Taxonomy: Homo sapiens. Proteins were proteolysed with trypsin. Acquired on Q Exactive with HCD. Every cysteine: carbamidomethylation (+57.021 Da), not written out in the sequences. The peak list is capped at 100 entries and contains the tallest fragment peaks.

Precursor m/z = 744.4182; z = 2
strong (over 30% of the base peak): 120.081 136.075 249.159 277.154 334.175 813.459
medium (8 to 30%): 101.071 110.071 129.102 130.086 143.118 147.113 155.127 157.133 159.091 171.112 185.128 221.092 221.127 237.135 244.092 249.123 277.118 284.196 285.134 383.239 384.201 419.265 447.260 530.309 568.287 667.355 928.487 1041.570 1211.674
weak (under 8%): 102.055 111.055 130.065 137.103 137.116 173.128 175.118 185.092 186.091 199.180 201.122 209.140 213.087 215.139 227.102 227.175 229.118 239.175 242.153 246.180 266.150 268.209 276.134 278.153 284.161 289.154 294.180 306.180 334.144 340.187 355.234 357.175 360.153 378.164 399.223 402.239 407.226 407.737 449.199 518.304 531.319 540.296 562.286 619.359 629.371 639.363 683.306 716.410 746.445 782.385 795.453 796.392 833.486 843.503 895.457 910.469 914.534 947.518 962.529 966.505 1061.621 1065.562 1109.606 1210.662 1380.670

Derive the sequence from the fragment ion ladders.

Neutral mass 1486.822 Da (precursor m/z 744.4182, 2+).

y series (read from the C-terminus; start 19.018, water plus a proton):
y1 147.113: +128.095 = K
y2 246.180: +99.067 = V
y3 383.239: +137.059 = H
y4 530.309: +147.070 = F
y5 629.371: +99.062 = V
y6 716.410: +87.039 = S
y7 813.459: +97.049 = P
y8 928.487: +115.028 = D
y9 1041.570: +113.083 = L/I
y11 1211.674: +170.104 = maybe A + V, or G + L/I; order not shown
What is left from the last y ion to MH+: 276.16 = maybe L/I + Y; order not shown

Series: b; read from: N-terminus; start: a proton (1.007):
b2 277.154: +276.147 = maybe L/I + Y; order not shown
b3 334.175: +57.021 = G
b4 447.260: +113.085 = L/I

From these steps alone: [276.147 Da]GLLDPSVFHVK. Read L as L or I.

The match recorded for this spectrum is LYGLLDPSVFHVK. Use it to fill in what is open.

The gap of 276.147 is LY, calculated 276.147.
The whole peptide comes to 1486.818 Da, against 1486.822 measured.

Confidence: near certain
Identified fragments:
147.113 → y1
246.180 → y2
383.239 → y3
530.309 → y4
629.371 → y5
716.410 → y6
813.459 → y7
928.487 → y8
1041.570 → y9
1211.674 → y11
277.154 → b2
334.175 → b3
447.260 → b4
129.102 → y1-18
130.086 → y1-17
795.453 → y7-18
910.469 → y8-18
249.159 → a2
306.180 → a3
419.265 → a4
143.118 → GL-28 internal
171.112 → GL internal
185.092 → PS internal
199.180 → LL-28 internal
201.122 → LD-28 internal
209.140 → HV-28 internal
213.087 → DP internal
221.092 → YG internal
227.175 → LL internal
229.118 → LD internal
237.135 → HV internal
266.150 → PSV-18 internal
284.161 → PSV internal
284.196 → GLL internal
285.134 → FH internal
384.201 → VFH internal
399.223 → GLLD internal
568.287 → PSVFH internal
667.355 → PSVFHV internal
110.071 → imm(H)
120.081 → imm(F)
136.075 → imm(Y)